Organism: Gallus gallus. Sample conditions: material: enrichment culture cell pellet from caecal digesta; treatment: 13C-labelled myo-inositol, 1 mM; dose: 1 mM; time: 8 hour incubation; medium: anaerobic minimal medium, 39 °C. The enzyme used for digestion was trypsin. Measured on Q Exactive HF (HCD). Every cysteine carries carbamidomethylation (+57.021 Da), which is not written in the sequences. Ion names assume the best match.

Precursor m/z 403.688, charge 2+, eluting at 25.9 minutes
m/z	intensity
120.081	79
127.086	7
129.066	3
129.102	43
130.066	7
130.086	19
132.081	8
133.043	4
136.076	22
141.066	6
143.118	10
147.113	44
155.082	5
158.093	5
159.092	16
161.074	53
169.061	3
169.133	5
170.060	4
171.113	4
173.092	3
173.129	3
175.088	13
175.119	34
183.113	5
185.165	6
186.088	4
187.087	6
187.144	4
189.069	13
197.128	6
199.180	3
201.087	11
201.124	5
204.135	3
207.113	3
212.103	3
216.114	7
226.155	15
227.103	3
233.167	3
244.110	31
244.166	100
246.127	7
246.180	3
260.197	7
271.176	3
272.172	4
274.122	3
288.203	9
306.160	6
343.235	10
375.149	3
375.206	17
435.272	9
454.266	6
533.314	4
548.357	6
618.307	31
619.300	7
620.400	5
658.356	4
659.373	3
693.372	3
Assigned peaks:
y1 147.11
y2 244.17
y3 375.21
y5 618.31
b2 189.07
y1-H2O 129.10
y1-NH3 130.09
y2-H2O 226.16
a2 161.07
internal-MGW 375.15
immonium W 159.09
Ranking:
* GMGWMPK | 0.90
Formula: C36H55N9O8S2 | Theoretical neutral mass: 805.3615 Da | Intensity explained: 45% | Backbone bonds with an ion: 4 of 6 | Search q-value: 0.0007 | Protein: Coronin (CORO1B, A0A8V0ZQD9) | Residues: 318-324 | Protein's organism: Gallus gallus | Measured neutral mass: 805.361 Da